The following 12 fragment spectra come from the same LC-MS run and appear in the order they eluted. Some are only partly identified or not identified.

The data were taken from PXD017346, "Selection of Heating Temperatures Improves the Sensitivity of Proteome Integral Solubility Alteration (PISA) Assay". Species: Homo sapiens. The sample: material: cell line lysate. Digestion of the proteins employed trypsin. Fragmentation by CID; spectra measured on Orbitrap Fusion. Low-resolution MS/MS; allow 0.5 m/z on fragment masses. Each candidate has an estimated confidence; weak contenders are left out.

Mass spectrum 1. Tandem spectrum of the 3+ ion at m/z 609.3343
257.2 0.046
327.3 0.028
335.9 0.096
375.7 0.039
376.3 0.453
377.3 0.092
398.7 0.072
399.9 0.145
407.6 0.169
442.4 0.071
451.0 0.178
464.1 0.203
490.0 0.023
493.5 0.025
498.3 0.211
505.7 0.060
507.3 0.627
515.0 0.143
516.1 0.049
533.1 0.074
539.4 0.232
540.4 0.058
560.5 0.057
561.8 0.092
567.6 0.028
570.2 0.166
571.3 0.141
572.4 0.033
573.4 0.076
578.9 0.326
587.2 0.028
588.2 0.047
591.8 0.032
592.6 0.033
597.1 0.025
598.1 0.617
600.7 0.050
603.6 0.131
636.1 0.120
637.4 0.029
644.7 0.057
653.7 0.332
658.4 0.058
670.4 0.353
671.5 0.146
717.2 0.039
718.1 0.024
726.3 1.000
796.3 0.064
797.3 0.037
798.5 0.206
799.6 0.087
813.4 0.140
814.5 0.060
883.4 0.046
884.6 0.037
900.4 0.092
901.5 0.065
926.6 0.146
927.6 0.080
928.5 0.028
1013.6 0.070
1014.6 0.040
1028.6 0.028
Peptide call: [+229.1629]-LDLVQQSC[+57.0215]NYK[+229.1629] (prob. 99%)
Species: Homo sapiens
Cleavage: one end was not made by the enzyme
Order not fixed by the main ion series: L1-V4, C8-N9
Assigned peaks:
335.9	b(4)^2+
376.3	y(1)
377.3	y(1) 13C
399.9	b(5)^2+
451.0	y(5)^2+
464.1	b(6)^2+
498.3	b(7)-18^2+
507.3	b(7)^2+
515.0	y(6)^2+
539.4	y(2)
540.4	y(2) 13C
578.9	y(7)^2+
603.6	parent-18^3+
670.4	b(4)
671.5	b(4) 13C
726.3	b(10)^2+
798.5	b(5)
799.6	b(5) 13C
813.4	y(4)
814.5	y(4) 13C
900.4	y(5)
901.5	y(5) 13C
926.6	b(6)
927.6	b(6) 13C
1013.6	b(7)
1014.6	b(7) 13C
1028.6	y(6)

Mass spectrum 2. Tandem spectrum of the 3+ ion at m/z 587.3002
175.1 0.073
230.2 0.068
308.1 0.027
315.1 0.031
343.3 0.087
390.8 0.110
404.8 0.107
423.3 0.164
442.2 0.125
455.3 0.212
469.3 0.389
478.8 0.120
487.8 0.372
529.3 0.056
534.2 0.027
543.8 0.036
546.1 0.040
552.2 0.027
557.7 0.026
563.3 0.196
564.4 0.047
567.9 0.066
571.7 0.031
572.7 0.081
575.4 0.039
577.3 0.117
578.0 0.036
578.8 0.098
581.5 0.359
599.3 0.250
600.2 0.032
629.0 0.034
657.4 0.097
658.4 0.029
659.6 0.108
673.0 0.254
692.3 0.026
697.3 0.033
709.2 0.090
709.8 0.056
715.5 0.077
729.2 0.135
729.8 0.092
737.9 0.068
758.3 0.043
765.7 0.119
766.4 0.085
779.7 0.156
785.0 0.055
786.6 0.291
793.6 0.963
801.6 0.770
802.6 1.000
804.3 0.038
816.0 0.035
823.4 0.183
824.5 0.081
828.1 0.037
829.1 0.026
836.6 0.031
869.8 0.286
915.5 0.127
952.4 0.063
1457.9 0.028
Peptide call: [+229.1629]-LVSQEEMEFIQR + a sodium ion in place of a proton (+21.982 Da) (site open) (prob. 90%)
Species: Homo sapiens
Assigned peaks:
175.1	y(1)
315.1	a(1)
343.3	b(1)
442.2	b(2)
469.3	b(6)^2+
478.8	y(7)-18^2+
487.8	y(7)^2+
529.3	b(3)
552.2	y(8)^2+
563.3	y(4)
564.4	y(4) 13C
581.5	parent-18^3+
599.3	b(8)^2+
657.4	b(4)
658.4	b(4) 13C
659.6	y(10)^2+
673.0	b(9)^2+
692.3	y(5)
709.2	y(11)^2+
729.2	b(10)^2+
786.6	b(5)
793.6	b(11)^2+
823.4	y(6)
824.5	y(6) 13C
1457.9	b(10)

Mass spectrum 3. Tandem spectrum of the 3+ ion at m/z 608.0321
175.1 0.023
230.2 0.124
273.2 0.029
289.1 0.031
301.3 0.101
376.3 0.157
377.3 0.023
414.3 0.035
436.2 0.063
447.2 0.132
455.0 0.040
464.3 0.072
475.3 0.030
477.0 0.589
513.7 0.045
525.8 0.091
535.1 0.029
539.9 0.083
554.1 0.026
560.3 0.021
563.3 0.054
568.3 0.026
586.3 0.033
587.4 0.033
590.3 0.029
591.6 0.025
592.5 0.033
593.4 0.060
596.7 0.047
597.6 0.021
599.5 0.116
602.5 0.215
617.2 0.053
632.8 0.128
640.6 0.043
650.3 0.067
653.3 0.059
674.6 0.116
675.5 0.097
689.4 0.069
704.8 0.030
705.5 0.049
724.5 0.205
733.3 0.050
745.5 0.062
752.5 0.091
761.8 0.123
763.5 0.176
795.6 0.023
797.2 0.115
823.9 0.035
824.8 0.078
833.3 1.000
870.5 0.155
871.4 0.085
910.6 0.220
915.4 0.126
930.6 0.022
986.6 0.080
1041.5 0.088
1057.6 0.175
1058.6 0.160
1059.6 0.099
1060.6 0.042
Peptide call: [+229.1629]-ALVQNDTLLQVK[+229.1629], carrying a sodium ion in place of a proton (+21.982 Da) at an undetermined site (prob. 40%)
Assigned peaks:
273.2	a(1)
301.3	b(1)
376.3	y(1)
377.3	y(1) 13C
414.3	b(2)
447.2	b(6)^2+
475.3	y(2)
674.6	b(10)^2+
704.8	y(10)^2+
752.5	y(11)-18^2+
761.8	y(11)^2+
930.6	y(6)

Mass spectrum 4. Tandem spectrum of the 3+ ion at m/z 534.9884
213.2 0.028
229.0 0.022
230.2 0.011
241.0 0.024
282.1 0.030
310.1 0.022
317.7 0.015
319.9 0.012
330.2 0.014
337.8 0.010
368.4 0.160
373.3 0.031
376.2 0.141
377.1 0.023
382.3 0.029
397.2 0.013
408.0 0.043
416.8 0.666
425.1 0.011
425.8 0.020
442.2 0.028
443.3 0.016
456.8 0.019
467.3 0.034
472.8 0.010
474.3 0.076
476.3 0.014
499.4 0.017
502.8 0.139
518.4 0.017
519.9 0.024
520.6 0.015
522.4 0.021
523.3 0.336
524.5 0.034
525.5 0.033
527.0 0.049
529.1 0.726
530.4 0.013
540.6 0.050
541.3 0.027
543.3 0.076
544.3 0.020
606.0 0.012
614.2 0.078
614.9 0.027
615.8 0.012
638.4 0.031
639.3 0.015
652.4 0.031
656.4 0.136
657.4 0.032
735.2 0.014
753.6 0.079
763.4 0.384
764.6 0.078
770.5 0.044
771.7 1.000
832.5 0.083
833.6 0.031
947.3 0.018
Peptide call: [+229.1629]-VLTIDPT[-18.0106]EFK[+229.1629] (prob. 70%)
Assigned peaks:
368.4	y(4)^2+
376.2	y(1)
377.1	y(1) 13C
416.8	y(5)^2+
442.2	b(2)
467.3	b(7)-18^2+
474.3	y(6)^2+
523.3	y(2)
524.5	y(2) 13C
529.1	parent-18^3+
543.3	b(3)
544.3	b(3) 13C
652.4	y(3)
656.4	b(4)
657.4	b(4) 13C
832.5	y(5)
833.6	y(5) 13C

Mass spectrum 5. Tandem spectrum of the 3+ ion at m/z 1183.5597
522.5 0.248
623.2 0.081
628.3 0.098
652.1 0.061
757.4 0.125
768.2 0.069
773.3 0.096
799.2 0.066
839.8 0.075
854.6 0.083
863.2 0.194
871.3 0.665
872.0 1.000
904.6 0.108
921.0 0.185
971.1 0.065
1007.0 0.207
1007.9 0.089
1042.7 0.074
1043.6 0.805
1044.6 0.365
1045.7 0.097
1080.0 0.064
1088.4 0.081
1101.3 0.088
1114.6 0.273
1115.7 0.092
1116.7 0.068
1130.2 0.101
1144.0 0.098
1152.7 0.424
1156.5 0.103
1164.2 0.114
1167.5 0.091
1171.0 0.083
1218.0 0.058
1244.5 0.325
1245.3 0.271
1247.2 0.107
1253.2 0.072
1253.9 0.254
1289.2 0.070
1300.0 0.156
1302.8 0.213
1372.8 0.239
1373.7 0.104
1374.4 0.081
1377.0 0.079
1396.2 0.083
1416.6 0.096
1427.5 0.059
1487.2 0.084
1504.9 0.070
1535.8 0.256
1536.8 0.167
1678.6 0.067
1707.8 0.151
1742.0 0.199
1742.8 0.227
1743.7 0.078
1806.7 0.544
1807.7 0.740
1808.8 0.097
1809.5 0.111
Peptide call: [+229.1629]-SPVDESGDEVQYGDVPVENGMAPFFEM[+15.9949]K[+229.1629] at M+1 (prob. 98%)
Species: Homo sapiens
Order not fixed by the main ion series: S1-D4, S6-V10, G13-D14, P16-E18, G20-M21, P23-K28
Assigned peaks:
522.5	y(6)^2+
628.3	b(4)
652.1	y(9)^2+
757.4	b(5)
854.6	b(14)^2+
871.3	y(13)^2+
921.0	y(14)^2+
1007.0	y(16)^2+
1043.6	y(6)
1044.6	y(6) 13C
1088.4	y(17)^2+
1114.6	y(7)
1115.7	y(7) 13C
1152.7	y(18)^2+
1218.0	b(21)^2+
1244.5	b(10)
1253.2	b(22)^2+
1302.8	y(9)
1372.8	b(11)
1373.7	b(11) 13C
1396.2	y(23)^2+
1416.6	y(10)
1535.8	b(12)
1536.8	b(12) 13C
1707.8	b(14)
1742.0	y(13)
1742.8	y(13) 13C
1806.7	b(15)
1807.7	b(15) 13C

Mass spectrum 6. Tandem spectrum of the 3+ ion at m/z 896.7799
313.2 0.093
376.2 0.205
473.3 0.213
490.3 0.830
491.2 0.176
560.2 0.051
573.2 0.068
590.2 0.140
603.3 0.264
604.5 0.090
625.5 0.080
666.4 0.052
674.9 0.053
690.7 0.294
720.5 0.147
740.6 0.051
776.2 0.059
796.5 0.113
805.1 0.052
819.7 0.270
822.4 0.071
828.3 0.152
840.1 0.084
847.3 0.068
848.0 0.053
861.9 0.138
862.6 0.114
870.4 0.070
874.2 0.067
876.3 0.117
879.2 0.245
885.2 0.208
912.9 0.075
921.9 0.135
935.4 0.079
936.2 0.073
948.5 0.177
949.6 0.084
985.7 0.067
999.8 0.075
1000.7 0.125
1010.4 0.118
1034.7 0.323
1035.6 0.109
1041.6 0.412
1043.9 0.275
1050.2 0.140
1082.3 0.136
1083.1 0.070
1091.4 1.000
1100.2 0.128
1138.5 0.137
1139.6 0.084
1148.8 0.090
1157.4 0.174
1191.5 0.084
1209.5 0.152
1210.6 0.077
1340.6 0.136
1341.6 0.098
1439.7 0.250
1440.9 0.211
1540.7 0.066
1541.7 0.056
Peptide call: TSTSNVEQYQAMVTSLEESLNK[+229.1629] (prob. 99%)
Species: Homo sapiens
Order not fixed by the main ion series: T1-V6, S15-L16
Assigned peaks:
376.2	y(1)
473.3	y(2)-17
490.3	y(2)
573.2	b(6)-17
590.2	b(6)
603.3	y(3)
604.5	y(3) 13C
625.5	y(9)^2+
674.9	y(10)^2+
720.5	b(13)^2+
740.6	y(11)^2+
776.2	y(12)^2+
840.1	y(13)^2+
847.3	b(8)
861.9	b(16)-18^2+
921.9	y(14)^2+
935.4	b(17)^2+
948.5	y(6)
949.6	y(6) 13C
985.7	y(15)^2+
999.8	b(18)^2+
1010.4	b(9)
1034.7	b(19)-18^2+
1043.9	b(19)^2+
1050.2	y(16)^2+
1091.4	b(20)-18^2+ or b(20)-17^2+
1100.2	b(20)^2+
1138.5	b(10)
1139.6	b(10) 13C
1157.4	b(21)^2+
1209.5	b(11)
1210.6	b(11) 13C
1340.6	b(12)
1341.6	b(12) 13C
1439.7	b(13)
1440.9	b(13) 13C
1540.7	b(14)
1541.7	b(14) 13C

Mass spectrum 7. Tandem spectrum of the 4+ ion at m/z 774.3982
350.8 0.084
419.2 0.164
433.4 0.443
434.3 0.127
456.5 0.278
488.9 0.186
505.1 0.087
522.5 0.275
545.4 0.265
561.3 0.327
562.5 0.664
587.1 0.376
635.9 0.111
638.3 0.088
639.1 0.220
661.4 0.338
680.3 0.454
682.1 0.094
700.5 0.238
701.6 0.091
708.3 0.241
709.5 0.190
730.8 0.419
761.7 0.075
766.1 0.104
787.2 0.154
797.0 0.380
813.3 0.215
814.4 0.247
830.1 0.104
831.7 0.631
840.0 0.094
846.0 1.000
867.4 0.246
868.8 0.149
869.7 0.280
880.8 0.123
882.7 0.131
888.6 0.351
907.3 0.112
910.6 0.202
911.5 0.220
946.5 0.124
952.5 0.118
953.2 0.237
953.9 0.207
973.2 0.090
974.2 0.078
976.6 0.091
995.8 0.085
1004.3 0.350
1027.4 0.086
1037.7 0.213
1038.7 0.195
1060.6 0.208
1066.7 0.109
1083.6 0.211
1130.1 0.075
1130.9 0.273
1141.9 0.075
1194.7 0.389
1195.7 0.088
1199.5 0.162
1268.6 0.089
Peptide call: [+229.1629]-TQLGAIYIDASC[+57.0215]LTWEGQQFQGK[+229.1629] and a sodium ion in place of a proton (+21.982 Da), position not fixed by the fragments (prob. 90%)
Species: Homo sapiens
Assigned peaks:
433.4	y(2)
434.3	y(2) 13C
561.3	y(3)
587.1	y(8)^2+
682.1	b(11)^2+
700.5	b(5)
701.6	b(5) 13C
708.3	y(4)
761.7	b(12)^2+
787.2	y(11)^2+
813.3	b(6)
868.8	b(14)^2+
910.6	y(13)^2+
953.2	b(15)-18^2+
976.6	b(7)
1037.7	b(16)^2+
1130.1	b(18)^2+
1141.9	y(17)^2+

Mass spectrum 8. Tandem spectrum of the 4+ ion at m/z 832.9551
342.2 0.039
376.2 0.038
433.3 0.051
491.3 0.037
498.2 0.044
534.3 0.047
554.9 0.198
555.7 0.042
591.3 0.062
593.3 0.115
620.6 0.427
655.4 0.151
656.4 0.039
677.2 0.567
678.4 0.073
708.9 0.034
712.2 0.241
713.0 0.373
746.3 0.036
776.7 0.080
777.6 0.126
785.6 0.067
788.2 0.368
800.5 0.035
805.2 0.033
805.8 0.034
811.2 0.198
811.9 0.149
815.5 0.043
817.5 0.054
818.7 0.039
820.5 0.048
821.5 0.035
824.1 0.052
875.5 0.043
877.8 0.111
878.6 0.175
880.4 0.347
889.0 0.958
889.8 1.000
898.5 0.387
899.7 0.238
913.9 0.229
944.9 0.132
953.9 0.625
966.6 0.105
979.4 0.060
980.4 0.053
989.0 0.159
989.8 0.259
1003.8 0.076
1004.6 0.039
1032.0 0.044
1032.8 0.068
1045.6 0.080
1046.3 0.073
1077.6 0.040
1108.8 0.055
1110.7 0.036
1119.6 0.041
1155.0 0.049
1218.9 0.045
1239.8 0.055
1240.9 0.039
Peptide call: [+229.1629]-IQENALPLMLAEPPQNLIAQSQSGTGK[+229.1629] with a sodium ion in place of a proton (+21.982 Da) (unlocalised) (prob. 40%)
Assigned peaks:
376.2	y(1)
433.3	y(2)
534.3	y(3)
554.9	b(8)^2+
591.3	y(4)
620.6	b(9)^2+
677.2	b(10)^2+
785.6	b(5)
788.2	b(12)^2+
875.5	y(7)-18
877.8	y(15)^2+
880.4	b(6)-18
898.5	b(6)
899.7	b(6) 13C
944.9	y(16)-18^2+ or y(16)-17^2+
953.9	y(16)^2+
989.0	y(17)^2+
1045.6	y(18)^2+
1108.8	b(8)
1218.9	b(20)^2+
1239.8	b(9)
1240.9	b(9) 13C

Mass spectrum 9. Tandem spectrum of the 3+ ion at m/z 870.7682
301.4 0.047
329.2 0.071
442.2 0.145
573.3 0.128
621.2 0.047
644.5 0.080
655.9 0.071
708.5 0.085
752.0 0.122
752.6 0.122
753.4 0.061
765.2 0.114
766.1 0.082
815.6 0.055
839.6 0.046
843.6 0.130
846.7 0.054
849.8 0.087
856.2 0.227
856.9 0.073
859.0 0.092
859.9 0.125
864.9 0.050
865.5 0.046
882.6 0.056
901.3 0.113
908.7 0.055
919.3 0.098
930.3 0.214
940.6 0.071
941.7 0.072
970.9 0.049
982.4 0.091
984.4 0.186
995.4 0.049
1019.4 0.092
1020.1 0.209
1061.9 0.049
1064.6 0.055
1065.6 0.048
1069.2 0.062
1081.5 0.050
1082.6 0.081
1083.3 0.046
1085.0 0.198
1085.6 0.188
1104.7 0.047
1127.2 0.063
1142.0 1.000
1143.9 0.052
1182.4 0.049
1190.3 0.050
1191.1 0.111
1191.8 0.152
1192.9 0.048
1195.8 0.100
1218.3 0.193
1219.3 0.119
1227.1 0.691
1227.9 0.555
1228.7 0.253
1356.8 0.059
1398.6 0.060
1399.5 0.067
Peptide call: no peptide assigned

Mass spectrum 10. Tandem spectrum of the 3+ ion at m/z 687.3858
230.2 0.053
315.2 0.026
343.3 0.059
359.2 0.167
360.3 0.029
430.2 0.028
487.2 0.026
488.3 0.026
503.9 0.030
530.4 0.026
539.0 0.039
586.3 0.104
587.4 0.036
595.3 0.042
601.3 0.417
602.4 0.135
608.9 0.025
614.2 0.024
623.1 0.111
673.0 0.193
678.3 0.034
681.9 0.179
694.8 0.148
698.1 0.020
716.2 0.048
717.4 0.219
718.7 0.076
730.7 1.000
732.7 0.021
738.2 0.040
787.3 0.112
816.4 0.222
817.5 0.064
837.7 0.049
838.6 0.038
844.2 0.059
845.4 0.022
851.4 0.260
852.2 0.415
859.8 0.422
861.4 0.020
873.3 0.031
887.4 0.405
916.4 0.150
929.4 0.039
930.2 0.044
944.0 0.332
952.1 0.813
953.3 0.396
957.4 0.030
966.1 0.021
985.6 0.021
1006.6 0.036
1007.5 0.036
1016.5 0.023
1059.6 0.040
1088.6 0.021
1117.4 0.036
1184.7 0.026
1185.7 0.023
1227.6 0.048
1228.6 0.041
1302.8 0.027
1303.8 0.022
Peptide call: unidentified

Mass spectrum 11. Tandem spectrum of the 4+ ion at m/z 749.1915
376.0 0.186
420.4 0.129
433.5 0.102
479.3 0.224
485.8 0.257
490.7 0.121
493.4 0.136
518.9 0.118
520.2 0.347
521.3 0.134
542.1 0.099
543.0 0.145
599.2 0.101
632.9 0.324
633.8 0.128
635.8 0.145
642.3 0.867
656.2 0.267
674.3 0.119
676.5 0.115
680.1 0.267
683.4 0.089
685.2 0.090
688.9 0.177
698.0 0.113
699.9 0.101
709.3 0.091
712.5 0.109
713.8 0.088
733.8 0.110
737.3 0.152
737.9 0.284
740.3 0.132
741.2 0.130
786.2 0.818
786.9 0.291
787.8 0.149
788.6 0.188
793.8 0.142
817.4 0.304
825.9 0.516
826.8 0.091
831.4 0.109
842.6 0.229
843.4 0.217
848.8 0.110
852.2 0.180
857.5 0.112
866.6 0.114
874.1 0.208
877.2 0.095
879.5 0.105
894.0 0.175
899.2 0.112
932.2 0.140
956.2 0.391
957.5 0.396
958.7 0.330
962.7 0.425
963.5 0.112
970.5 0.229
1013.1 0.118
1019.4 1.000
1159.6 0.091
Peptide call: [+229.1629]-QVVSTLLINIIPEDHIPLNLSGK[+229.1629] plus a sodium ion in place of a proton (+21.982 Da), site not determined (prob. 90%)
Species: Homo sapiens
Assigned peaks:
376.0	y(1)
520.2	y(3)
521.3	y(3) 13C
712.5	b(11)^2+
737.3	y(11)^2+
786.2	y(12)^2+
825.9	b(13)^2+
842.6	y(13)^2+
857.5	b(6)
894.0	b(14)^2+
899.2	y(14)^2+
956.2	y(15)^2+
957.5	y(7)
962.7	b(15)^2+
970.5	b(7)
1019.4	b(16)^2+

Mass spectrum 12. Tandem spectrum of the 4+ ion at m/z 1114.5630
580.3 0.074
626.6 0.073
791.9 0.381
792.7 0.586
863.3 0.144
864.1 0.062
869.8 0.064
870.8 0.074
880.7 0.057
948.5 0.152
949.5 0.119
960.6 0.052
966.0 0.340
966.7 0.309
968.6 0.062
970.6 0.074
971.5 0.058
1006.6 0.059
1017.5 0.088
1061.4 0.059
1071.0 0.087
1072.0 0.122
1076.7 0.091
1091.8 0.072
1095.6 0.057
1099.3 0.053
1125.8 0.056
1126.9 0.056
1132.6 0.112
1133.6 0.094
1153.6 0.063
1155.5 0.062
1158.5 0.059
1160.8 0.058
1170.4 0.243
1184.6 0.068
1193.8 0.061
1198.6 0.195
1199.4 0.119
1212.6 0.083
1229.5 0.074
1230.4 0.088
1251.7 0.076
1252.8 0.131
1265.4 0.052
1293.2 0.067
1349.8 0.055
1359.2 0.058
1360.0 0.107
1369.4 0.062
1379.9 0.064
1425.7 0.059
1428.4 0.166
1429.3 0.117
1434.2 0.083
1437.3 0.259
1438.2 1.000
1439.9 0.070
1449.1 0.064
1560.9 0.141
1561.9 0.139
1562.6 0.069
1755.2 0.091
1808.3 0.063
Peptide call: unknown